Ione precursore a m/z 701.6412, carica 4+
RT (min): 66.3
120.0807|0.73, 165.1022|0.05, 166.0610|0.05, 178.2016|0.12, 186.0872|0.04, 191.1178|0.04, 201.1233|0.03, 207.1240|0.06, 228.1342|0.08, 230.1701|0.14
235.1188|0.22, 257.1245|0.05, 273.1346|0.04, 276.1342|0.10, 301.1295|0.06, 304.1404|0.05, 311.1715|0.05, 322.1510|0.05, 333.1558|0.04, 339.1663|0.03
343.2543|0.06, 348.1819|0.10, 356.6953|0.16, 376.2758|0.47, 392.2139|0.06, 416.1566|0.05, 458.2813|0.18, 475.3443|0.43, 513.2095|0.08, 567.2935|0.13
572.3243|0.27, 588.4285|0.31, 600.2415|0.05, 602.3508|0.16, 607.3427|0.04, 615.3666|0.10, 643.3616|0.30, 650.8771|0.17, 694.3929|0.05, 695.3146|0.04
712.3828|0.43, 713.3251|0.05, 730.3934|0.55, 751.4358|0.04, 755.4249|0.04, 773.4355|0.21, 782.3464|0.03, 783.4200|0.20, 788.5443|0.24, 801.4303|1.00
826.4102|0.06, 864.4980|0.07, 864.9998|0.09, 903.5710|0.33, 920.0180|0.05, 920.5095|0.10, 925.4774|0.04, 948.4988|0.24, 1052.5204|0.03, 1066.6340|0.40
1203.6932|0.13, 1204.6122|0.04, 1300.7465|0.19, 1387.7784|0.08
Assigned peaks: 376.2758 is y_1, 475.3443 is y_2, 588.4285 is y_3, 788.5443 is y_5, 903.5710 is y_6, 1066.6340 is y_7, 1203.6932 is y_8, 602.3508 is y_8²⁺, 1300.7465 is y_9, 650.8771 is y_9²⁺, 1387.7784 is y_10, 694.3929 is y_10²⁺, 864.4980 is y_14²⁺, 343.2543 is b_1, 458.2813 is b_2, 572.3243 is b_3, 643.3616 is b_4, 730.3934 is b_5, 801.4303 is b_6, 948.4988 is b_7, 1204.6122 is b_10, 920.0180 is y_15-NH3²⁺, 712.3828 is b_5-H2O, 783.4200 is b_6-H2O, 615.3666 is a_4, 773.4355 is a_6, 920.5095 is a_7, 186.0872 is int. NA, 201.1233 is int. IS, 207.1240 is int. PH-CO, 228.1342 is int. GAV, 235.1188 is int. PH, 257.1245 is int. QGA, 273.1346 is int. HY-CO, 276.1342 is int. FQ, 301.1295 is int. HY, 304.1404 is int. SPH-H2O, 322.1510 is int. SPH, 333.1558 is int. FQG, 416.1566 is int. HYD, 513.2095 is int. PHYD, 600.2415 is int. PHYDS, 713.3251 is int. PHYDSL, 120.0807 is Imm-F, 230.1701 is tag ion, 864.9998 is y_14²⁺ isotope
What it could be:
1) (tmt)-LDNASAFQGAVISPHYDSLLVK(tmt), probability 99%
Modified residues: a TMT 6/10/11-plex tag on the N-terminus and a TMT 6/10/11-plex tag on K22; Precursor mass error: +1.3 ppm; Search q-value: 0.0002; Order not fixed by the main ion series: G9-A10, V11-I12, S18-L19

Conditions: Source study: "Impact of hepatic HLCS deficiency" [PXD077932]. Organism: Mus musculus. Experimental condition: run type: fraction series; material: liver; genotype: Hlcs floxed; time: 24 h fasted; tmt mix: eGFP-injected control and iCre-injected Hlcs liver knockout; fraction: 10. Cleaved with trypsin. Data were collected with HCD fragmentation on Orbitrap Fusion Lumos.